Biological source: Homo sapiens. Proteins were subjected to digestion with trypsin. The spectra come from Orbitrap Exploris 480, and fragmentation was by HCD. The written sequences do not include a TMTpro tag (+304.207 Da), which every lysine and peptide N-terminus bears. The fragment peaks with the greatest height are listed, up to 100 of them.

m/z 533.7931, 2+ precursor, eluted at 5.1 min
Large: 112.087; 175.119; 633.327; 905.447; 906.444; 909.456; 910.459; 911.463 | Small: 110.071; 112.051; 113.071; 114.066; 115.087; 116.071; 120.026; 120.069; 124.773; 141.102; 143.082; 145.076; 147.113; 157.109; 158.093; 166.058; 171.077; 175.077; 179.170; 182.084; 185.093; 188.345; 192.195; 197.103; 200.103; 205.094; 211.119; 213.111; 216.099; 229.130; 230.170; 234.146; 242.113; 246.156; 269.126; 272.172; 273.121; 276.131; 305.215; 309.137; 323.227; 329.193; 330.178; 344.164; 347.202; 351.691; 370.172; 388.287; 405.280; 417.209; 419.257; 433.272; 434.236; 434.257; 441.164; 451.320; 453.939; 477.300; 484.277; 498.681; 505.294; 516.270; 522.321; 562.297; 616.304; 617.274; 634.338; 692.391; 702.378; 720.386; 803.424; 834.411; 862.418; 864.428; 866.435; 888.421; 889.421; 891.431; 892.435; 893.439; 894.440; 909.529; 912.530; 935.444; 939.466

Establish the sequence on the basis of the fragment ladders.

Precursor: m/z 533.7931; charge: 2+; neutral mass: 1065.572 Da.

Stepping through the y ions from the C-terminus, beginning from water plus a proton (19.018):
y1 175.119: +156.101 = R
y2 246.156: +71.037 = A
y3 347.202: +101.046 = T
y4 434.236: +87.034 = S
y5 562.297: +128.061 = Q
y6 633.327: +71.030 = A
The gap from the last y ion to the whole peptide (MH+) is 433.25, which corresponds to E with the terminal +304.21

b series, N-terminal end first, starting from the mass of a proton (1.007):
b1 434.257: +433.250 = E with the terminal +304.21
b2 505.294: +71.037 = A
b4 720.386: +215.092 = perhaps N + T, or Q + S (order unknown)
What remains between the final b ion and the whole peptide (MH+, less water)? 328.18 = a gap, left open

Answer: the peptide is EAQSTAR, with calculated mass 1065.574 Da.

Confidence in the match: 99%
Fragment ions:
mz,ion
175.119,y1+
633.327,y6+
112.087,imm R-NH3
158.093,y1-NH3+
434.257,b1+
505.294,b2+
229.130,y2-NH3+
305.215,cleaved tag
246.156,y2+
157.109,y1-H2O+
720.386,b4+
417.209,y4-NH3+
702.378,b4-H2O+
347.202,y3+
330.178,y3-NH3+
616.304,y6-NH3+
562.297,y5+
434.236,y4+
692.391,a4+
803.424,b5-H2O+
477.300,a2+
329.193,y3-H2O+